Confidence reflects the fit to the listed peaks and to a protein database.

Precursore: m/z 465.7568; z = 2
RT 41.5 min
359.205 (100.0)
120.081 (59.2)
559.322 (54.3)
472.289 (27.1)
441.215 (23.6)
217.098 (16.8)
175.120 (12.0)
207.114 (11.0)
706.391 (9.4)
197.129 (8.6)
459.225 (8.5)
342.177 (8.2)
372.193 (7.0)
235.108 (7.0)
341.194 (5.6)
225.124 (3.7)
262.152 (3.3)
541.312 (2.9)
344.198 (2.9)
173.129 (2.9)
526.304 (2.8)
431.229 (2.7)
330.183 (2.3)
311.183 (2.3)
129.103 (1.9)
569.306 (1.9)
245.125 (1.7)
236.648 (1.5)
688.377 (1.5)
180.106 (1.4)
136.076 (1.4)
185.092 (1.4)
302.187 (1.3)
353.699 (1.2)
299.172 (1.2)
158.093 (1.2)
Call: (pyro)-QLFSLPSR
Estimated probability: 99%
Theoretical neutral mass: 929.4971 Da
Error: +2.1 ppm
Share of listed intensity explained: 95%
Source protein: Zinc finger FYVE domain-containing protein 16 (ZFYVE16, Q7Z3T8)
Position in protein: 651-658
Species: Homo sapiens
Matched peaks: 175.12 [y1] | 262.15 [y2] | 359.21 [y3] | 472.29 [y4] | 236.65 [y4++] | 559.32 [y5] | 706.39 [y6] | 353.70 [y6++] | 225.12 [b2] | 372.19 [b3] | 459.23 [b4] | 158.09 [y1-NH3] | 245.13 [y2-NH3] | 341.19 [y3-H2O] | 342.18 [y3-NH3] | 541.31 [y5-H2O] | 688.38 [y6-H2O] | 207.11 [b2-H2O] | 441.22 [b4-H2O] | 197.13 [a2] | 344.20 [a3] | 431.23 [a4] | 185.09 [PS internal] | 217.10 [FS-H2O internal] | 235.11 [FS internal] | 120.08 [imm(F)]

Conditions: Source organism: Homo sapiens. Digestion was done with trypsin. Precursors were fragmented using HCD.